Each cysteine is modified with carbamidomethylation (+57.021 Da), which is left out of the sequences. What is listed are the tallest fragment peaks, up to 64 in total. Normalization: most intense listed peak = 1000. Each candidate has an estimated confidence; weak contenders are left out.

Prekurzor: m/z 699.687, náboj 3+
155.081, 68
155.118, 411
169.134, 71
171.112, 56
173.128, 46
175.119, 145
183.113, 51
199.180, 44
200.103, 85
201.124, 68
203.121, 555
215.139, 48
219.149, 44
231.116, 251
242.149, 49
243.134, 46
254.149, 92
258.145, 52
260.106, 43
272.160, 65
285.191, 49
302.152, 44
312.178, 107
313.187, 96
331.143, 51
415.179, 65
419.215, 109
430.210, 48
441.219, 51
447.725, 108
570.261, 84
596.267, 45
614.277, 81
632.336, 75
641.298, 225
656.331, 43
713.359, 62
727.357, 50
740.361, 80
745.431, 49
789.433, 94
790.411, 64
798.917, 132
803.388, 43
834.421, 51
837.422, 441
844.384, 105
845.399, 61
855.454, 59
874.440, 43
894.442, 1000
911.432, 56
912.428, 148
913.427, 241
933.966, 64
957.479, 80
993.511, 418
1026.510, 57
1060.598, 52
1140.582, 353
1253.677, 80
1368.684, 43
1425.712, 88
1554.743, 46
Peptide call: VMAGALEGDIFVGPVAEEHR (99%)
Elemental formula: C92H145N25O29S | Matched intensity: 70% | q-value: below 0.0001 | Measured neutral mass: 2096.039 Da | Stretches of unproven order: V1-M2, G4-A5
Fragment assignments:
155.081, 68 "int(GP)"
155.118, 411 "?"
169.134, 71 "?"
171.112, 56 "int(VA)"
173.128, 46 "?"
175.119, 145 "y1"
183.113, 51 "?"
199.180, 44 "?"
200.103, 85 "int(AGA)"
201.124, 68 "?"
203.121, 555 "a2"
215.139, 48 "int(LE-CO)"
219.149, 44 "?"
231.116, 251 "b2"
242.149, 49 "int(GAL)"
243.134, 46 "int(LE)"
254.149, 92 "int(VGP)"
258.145, 52 "?"
260.106, 43 "int(MAG)"
272.160, 65 "?"
285.191, 49 "?"
302.152, 44 "b3"
312.178, 107 "y2"
313.187, 96 "int(AGAL)"
331.143, 51 "int(MAGA)"
415.179, 65 "int(LEGD)"
419.215, 109 "y7(2+)"
430.210, 48 "b5"
441.219, 51 "y3"
447.725, 108 "y8(2+)"
570.261, 84 "y4"
596.267, 45 "?"
614.277, 81 "?"
632.336, 75 "?"
641.298, 225 "y5"
656.331, 43 "?"
713.359, 62 "y13(2+)"
727.357, 50 "?"
740.361, 80 "y6"
745.431, 49 "?"
789.433, 94 "?"
790.411, 64 "?"
798.917, 132 "?"
803.388, 43 "?"
834.421, 51 "y15(2+)"
837.422, 441 "y7"
844.384, 105 "b9"
845.399, 61 "?"
855.454, 59 "?"
874.440, 43 "?"
894.442, 1000 "y8"
911.432, 56 "?"
912.428, 148 "?"
913.427, 241 "?"
933.966, 64 "y18(2+)"
957.479, 80 "b10"
993.511, 418 "y9"
1026.510, 57 "?"
1060.598, 52 "?"
1140.582, 353 "y10"
1253.677, 80 "y11"
1368.684, 43 "y12"
1425.712, 88 "y13"
1554.743, 46 "y14"

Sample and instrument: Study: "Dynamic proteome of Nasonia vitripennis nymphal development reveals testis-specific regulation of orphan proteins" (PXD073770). Source species: Nasonia vitripennis. Digested with trypsin. For these measurements the instrument was Q Exactive HF.